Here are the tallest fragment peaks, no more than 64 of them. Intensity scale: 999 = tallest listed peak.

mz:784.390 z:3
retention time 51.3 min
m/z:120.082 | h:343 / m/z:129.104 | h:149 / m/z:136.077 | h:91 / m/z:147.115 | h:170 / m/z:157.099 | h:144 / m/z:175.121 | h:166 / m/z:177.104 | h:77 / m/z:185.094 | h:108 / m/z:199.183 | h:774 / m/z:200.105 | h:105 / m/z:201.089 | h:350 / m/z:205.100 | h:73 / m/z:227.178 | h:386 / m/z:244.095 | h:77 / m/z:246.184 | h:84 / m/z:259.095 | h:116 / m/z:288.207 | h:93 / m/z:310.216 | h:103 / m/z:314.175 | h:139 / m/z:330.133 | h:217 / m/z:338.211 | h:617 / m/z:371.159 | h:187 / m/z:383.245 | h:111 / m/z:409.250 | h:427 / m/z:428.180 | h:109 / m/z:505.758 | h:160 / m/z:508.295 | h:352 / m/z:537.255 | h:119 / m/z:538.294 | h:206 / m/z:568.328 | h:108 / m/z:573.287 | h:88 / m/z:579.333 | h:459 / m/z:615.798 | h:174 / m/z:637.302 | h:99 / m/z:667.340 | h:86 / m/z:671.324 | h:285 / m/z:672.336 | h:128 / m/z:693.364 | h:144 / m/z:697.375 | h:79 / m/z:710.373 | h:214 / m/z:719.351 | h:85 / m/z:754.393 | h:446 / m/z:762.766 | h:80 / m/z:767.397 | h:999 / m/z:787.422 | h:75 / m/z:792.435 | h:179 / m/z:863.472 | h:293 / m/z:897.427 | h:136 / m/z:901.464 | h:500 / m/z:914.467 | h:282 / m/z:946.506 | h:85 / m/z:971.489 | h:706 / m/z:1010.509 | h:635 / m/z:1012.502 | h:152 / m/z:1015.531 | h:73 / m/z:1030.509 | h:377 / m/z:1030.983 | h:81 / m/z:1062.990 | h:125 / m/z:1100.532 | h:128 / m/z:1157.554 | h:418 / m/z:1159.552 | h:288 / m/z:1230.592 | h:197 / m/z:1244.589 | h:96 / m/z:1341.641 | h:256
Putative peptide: ILEEAHVAM[Oxidation]PSGEGFGMAGYLR (prob. 0.99)
Mods: oxidation on M9
Intensity explained: 69%
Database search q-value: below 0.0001
Precursor neutral mass: 2350.148 Da
Order taken from the database: E3-H6, G19-Y20
Fragment annotation: imm. F = 120.082, imm. Y = 136.077, int PS-CO = 157.099, y1+ = 175.121, int GF-CO = 177.104, int PS = 185.094, a2+ = 199.183, int EA = 201.089, int GF = 205.100, b2+ = 227.178, int GEG = 244.095, int EE = 259.095, y2+ = 288.207, int EEA = 330.133, b3-H2O+ = 338.211, int PSGE = 371.159, int PSGEG = 428.180, b9++ = 505.758, y4+ = 508.295, b5-H2O+ = 538.294, y5+ = 579.333, y13++ = 671.324, b6+ = 693.364, y6+ = 710.373, b14++ = 719.351, y7+ = 767.397, b7+ = 792.435, b8+ = 863.472, y8+ = 914.467, b9-CH4SO+ = 946.506, y9+ = 971.489, b9+ = 1010.509, y20++ = 1062.990, y10+ = 1100.532, y11+ = 1157.554, y12+ = 1244.589, y13+ = 1341.641

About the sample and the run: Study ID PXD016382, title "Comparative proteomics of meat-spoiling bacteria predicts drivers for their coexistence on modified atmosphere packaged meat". Cleaved with trypsin. Instrument: Q Exactive HF-X (fragmentation by HCD).